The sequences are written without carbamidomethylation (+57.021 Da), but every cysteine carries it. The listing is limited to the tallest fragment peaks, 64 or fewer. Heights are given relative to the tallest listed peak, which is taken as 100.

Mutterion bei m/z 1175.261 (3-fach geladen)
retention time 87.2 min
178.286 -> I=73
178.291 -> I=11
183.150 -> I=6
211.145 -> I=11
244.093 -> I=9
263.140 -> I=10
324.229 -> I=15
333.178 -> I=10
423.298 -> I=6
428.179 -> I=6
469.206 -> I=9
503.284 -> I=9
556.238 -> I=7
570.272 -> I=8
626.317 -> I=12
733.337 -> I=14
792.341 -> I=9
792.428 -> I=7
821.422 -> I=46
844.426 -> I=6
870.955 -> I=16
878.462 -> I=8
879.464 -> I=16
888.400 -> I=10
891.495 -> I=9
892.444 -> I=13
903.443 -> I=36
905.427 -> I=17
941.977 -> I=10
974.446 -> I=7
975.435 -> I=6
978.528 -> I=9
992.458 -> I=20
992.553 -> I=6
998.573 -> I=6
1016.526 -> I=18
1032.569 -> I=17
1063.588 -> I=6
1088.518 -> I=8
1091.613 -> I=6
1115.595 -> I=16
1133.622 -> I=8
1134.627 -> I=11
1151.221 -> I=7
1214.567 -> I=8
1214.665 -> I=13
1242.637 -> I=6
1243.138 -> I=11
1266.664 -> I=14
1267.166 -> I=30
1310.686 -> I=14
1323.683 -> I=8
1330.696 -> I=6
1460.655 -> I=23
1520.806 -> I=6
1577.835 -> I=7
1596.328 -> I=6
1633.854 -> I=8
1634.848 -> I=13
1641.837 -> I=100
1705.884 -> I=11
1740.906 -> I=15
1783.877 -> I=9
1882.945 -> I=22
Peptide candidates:
1) MMSTNNILSPANGEPIIVPSQDVVLGLYYMTR 90%
PTMs: none
Calculated monoisotopic mass: 3522.7561 Da
Cleavages seen: 12 of 31
Protein: DNA-directed RNA polymerase subunit beta' (rpoC, P0A8T8)
Precursor neutral mass: 3522.761 Da
Peak labels: 570.272 [y4], 733.337 [y5 +Y], 903.443 [y7 +GL], 1016.526 [y8 +L], 1115.595 [y9 +V], 1214.665 [y10 +V], 1641.837 [y14], 821.422 [y14²⁺], 1740.906 [y15 +V], 870.955 [y15²⁺], 1032.569 [y18²⁺ +PII], 1266.664 [y23²⁺], 792.341 [b7], 905.427 [b8 +L], 992.458 [b9 +S], 1460.655 [b14], 1783.877 [b17 +PII], 1882.945 [b18 +V], 888.400 [b8-NH3], 974.446 [b9-H2O], 975.435 [b9-NH3], 183.150 [int(PI-CO)], 211.145 [int(PI)], 244.093 [int(QD)], 324.229 [int(PII)], 423.298 [int(PIIV)], 428.179 [int(PSQD)], 469.206 [int(PANGE)], 626.317 [int(PSQDVV)], 1267.166 [y23²⁺ M+1]

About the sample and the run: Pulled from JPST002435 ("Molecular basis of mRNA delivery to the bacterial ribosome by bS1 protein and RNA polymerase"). This one is from Escherichia coli. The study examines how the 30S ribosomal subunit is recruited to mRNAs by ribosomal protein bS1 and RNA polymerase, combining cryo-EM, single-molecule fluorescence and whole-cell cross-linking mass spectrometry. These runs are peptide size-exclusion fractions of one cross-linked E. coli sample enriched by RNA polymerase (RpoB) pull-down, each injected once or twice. Experimental condition: fraction: peptide SEC fraction 6. Enzymatic digestion was performed using trypsin. Spectra from Orbitrap Fusion Lumos, fragmentation method HCD.